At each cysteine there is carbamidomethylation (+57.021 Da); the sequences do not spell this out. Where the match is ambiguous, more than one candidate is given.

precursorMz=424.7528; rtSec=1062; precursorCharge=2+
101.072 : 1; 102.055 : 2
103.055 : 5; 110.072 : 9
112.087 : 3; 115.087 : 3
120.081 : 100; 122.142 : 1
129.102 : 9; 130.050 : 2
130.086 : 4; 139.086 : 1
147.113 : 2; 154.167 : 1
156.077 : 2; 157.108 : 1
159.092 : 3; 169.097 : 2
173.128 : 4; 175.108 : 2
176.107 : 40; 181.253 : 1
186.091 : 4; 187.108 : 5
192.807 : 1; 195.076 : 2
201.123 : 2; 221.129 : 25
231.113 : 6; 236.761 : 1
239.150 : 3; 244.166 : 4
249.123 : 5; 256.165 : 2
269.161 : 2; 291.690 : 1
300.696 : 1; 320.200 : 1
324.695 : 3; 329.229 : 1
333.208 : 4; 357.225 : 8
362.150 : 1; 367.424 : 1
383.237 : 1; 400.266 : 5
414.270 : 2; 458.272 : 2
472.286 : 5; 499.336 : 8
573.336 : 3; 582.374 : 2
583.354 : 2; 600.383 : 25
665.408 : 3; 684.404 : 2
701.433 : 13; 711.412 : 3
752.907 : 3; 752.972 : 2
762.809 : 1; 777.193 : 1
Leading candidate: FTTVRPK
Probability: 99%
Elemental formula: C39H65N11O10
Monoisotopic mass: 847.4916 Da
Mass error: -0.6 ppm
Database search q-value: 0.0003
Order not shown by the fragments: none
Identified fragments:
m/z 147.11: y1
m/z 244.17: y2
m/z 400.27: y3
m/z 499.34: y4
m/z 600.38: y5
m/z 300.70: y5++
m/z 701.43: y6
m/z 249.12: b2
m/z 129.10: y1-H2O
m/z 130.09: y1-NH3
m/z 383.24: y3-NH3
m/z 582.37: y5-H2O
m/z 583.35: y5-NH3
m/z 291.69: y5-H2O++
m/z 684.40: y6-NH3
m/z 231.11: b2-H2O
m/z 221.13: a2
m/z 173.13: int TV-CO
m/z 201.12: int TV
m/z 357.23: int TVR
m/z 458.27: int TTVR
m/z 112.09: imm. R-NH3
m/z 120.08: imm. F

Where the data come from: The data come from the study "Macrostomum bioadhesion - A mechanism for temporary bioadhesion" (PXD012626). The biological source of the sample is Macrostomum lignano. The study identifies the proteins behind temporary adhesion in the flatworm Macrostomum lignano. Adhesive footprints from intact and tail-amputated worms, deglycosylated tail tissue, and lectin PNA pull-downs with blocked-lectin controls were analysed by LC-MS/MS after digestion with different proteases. Conditions of this sample: strain: DV1. enzyme=trypsin. MS instrument: Q Exactive | fragmentation: HCD.